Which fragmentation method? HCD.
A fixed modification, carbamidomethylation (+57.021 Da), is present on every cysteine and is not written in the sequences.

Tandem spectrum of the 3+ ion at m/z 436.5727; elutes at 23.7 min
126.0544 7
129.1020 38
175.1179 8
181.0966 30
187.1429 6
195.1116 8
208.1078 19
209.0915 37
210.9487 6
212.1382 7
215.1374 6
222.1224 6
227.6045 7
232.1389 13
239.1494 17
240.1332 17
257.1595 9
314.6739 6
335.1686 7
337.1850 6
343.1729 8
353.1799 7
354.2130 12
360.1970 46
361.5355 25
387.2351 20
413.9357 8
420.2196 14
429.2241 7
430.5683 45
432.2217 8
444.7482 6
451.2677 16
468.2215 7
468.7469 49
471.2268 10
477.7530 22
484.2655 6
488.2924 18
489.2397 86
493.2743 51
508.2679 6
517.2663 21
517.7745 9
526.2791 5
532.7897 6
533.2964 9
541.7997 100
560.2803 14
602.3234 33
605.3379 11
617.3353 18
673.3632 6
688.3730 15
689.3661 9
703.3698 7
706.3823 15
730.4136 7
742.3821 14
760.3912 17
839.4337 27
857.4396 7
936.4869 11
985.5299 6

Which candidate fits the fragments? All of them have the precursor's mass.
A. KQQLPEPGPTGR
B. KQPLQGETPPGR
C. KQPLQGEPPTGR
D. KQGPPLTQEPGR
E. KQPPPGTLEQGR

E, namely KQPPPGTLEQGR. Matching b and y ions: 4 for A, 6 for B, 6 for C, 4 for D and 16 for E.

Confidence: 0.99
Assigned peaks: 489.2397 -> y4, 468.7469 -> y9-H2O 2+, 360.1970 -> y3, 430.5683 -> prec-H2O 3+, 602.3234 -> y5, 839.4337 -> y8-H2O, 477.7530 -> y9 2+, 517.2663 -> y10-H2O 2+, 239.1494 -> b2-H2O, 240.1332 -> b2-NH3, 760.3912 -> y7, 451.2677 -> b4, 688.3730 -> b7-H2O, 706.3823 -> b7, 420.2196 -> y8-H2O 2+, 742.3821 -> y7-H2O, 232.1389 -> y2, 354.2130 -> b3, 936.4869 -> y9-H2O, 605.3379 -> b6, 471.2268 -> y4-H2O, 257.1595 -> b2, 689.3661 -> b7-NH3, 195.1116 -> PP internal, 343.1729 -> y3-NH3, 175.1179 -> y1, 857.4396 -> y8, 703.3698 -> y6, 429.2241 -> y8 2+, 353.1799 -> PPGT internal, 215.1374 -> TL internal, 337.1850 -> b3-NH3, 187.1429 -> TL-CO internal, 526.2791 -> y10 2+